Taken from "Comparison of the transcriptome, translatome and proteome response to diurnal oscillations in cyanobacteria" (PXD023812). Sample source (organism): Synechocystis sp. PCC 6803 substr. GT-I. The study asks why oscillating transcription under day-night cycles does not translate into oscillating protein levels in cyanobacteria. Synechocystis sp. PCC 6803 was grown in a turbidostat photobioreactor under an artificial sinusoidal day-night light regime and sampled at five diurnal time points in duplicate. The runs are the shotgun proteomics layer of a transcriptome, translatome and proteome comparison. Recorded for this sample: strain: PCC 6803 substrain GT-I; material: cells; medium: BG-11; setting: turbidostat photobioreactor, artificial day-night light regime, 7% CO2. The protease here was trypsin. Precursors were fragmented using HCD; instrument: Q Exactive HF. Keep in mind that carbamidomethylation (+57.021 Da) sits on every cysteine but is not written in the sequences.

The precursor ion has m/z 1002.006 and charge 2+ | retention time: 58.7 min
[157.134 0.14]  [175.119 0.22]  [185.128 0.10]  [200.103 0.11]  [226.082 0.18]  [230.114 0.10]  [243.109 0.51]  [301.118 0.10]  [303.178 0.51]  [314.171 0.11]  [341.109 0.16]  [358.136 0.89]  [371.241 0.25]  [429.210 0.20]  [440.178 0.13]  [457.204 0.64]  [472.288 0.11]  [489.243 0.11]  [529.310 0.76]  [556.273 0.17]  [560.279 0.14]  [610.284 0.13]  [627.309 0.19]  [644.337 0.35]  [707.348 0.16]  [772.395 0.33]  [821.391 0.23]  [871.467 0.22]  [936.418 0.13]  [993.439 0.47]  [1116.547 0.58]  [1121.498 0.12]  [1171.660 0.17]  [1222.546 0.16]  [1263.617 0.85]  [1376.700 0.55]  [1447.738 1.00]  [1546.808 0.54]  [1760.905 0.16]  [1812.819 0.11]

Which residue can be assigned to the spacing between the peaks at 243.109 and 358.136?
Subtraction gives 115.027, which matches the residue mass of aspartate (D) (115.027).

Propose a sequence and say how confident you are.
NQDVVALFNMVQN[+0.9840]GTPVR (confidence 99%)

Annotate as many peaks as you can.
157.134 -> internal AL-CO | 175.119 -> y1 | 185.128 -> internal AL | 226.082 -> b2-NH3 | 243.109 -> b2 | 314.171 -> internal DVV | 341.109 -> b3-NH3 | 358.136 -> b3 | 371.241 -> y3 | 429.210 -> a4 | 440.178 -> b4-NH3 | 457.204 -> b4 | 472.288 -> y4 | 529.310 -> y5 | 556.273 -> b5 | 610.284 -> b6-NH3 | 627.309 -> b6 | 644.337 -> y6 | 772.395 -> y7 | 871.467 -> y8 | 1116.547 -> y10 | 1263.617 -> y11 | 1376.700 -> y12 | 1447.738 -> y13 | 1546.808 -> y14 | 1760.905 -> y16

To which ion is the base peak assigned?
The ion observed at m/z 1447.738 is y13. It represents the last 13 residues (ALFNMVQNGTPVR), charge 1+.

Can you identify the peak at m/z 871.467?
Identity of m/z 871.467: y8 - the last 8 residues (VQNGTPVR), charge 1+.

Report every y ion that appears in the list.
y1, y3, y4, y5, y6, y7, y8, y10, y11, y12, y13, y14 and y16.

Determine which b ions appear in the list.
b2, b3, b4, b5 and b6.